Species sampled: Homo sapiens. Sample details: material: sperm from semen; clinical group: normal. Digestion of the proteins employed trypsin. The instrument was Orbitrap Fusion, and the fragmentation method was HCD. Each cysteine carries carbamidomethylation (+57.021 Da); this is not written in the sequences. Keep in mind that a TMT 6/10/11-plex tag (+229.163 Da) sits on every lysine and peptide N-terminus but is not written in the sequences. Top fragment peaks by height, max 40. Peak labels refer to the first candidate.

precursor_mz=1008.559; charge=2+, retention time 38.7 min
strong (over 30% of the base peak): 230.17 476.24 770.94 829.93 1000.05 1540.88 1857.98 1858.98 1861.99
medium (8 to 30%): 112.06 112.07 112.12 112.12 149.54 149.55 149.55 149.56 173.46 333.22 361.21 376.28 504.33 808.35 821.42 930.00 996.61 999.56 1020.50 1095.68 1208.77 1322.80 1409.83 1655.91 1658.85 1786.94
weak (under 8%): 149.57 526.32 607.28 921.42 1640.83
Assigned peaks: none
Peptide matches: not identified
Precursor neutral mass: 2015.103 Da